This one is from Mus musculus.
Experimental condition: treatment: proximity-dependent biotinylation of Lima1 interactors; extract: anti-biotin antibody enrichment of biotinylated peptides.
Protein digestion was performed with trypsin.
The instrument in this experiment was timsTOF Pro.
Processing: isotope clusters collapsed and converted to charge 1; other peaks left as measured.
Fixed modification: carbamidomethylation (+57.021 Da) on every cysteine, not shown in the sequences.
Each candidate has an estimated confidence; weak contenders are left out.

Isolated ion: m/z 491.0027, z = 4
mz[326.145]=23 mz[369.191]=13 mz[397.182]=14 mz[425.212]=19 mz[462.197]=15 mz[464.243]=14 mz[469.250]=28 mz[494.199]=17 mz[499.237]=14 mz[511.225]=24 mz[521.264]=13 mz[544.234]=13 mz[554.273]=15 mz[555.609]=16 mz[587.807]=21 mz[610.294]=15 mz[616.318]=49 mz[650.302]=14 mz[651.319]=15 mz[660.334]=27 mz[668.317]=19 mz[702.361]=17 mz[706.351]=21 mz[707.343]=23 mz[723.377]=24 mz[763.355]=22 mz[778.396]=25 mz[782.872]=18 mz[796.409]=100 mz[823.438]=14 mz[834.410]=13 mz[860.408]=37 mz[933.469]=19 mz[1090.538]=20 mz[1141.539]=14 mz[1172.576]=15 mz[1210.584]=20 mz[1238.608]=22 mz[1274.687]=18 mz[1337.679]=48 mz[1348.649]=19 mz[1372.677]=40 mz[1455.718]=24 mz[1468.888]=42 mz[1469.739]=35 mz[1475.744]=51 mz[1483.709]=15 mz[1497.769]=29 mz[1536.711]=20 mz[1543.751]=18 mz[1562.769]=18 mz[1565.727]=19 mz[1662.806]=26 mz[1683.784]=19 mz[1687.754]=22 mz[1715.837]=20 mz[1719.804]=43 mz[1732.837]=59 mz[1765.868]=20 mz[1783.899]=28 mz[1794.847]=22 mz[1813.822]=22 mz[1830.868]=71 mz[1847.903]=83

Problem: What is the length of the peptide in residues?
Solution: Residues: 18.

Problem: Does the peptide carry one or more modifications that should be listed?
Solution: Yes. Modification list: oxidation on M12.

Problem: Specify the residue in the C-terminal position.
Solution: Residue: lysine (K).

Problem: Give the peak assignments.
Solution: y5+ = 469.250, y6+ +F = 616.318, y7+ +M(+15.99) = 763.355, y8+ +P = 860.408, y9++ +H = 499.237, y11+ +IQ = 1238.608, y12+ +V = 1337.679, y14+++ +SH = 521.264, y15+ +T = 1662.806, y17+ +NA = 1847.903, b7+ = 723.377, y8-CH4SO+ = 796.409, y9-CH4SO+ = 933.469, y14-CH4SO+ = 1497.769, y14-H2O+ = 1543.751, y16-H2O+ = 1715.837, y17-CH4SO+ = 1783.899, y17-NH3+ = 1830.868, b7-NH3+ = 706.351, internal-TSH = 326.145, internal-ATSH = 397.182, internal-TSHV = 425.212

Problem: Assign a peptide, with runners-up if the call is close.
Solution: INATSHVIQHPM(+15.99)FGAGHK
Estimated probability: 99%

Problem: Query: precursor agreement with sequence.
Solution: From the calculated m/z, 491.0007, an error of +4.0 ppm follows.